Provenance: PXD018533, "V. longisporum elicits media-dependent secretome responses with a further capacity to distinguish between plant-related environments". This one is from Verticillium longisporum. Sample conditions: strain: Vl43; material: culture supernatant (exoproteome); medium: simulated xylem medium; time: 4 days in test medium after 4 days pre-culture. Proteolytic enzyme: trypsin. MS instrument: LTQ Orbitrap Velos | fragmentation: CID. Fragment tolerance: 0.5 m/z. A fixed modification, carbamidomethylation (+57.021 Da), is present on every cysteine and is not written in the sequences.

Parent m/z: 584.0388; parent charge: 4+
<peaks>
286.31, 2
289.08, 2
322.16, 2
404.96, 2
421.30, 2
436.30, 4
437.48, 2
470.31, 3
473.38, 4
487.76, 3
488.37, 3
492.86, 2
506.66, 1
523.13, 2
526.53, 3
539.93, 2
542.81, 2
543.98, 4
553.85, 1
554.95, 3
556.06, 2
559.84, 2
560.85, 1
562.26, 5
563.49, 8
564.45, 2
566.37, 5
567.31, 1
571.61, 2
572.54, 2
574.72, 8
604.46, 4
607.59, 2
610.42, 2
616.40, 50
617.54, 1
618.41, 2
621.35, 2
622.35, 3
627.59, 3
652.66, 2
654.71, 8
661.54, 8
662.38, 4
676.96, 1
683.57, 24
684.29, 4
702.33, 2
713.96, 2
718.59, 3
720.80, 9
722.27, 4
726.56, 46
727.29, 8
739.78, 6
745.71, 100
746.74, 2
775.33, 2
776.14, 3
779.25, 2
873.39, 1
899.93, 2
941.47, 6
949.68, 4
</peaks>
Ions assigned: {"289.08": "y3", "436.30": "y4", "616.40": "y16³⁺", "622.35": "y6", "661.54": "y11²⁺", "683.57": "y18³⁺", "726.56": "y19³⁺", "745.71": "y20³⁺", "899.93": "b16²⁺"}
ID: VGESDPAKDLNYVHWSVFGGR (99%)
Elemental formula: C105H153N29O32 | Monoisotopic mass: 2332.1236 Da | Mass error: +1.0 ppm | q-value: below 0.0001 | Order not fixed by the main ion series: S4-D5, P6-L10, N11-W15, G19-R21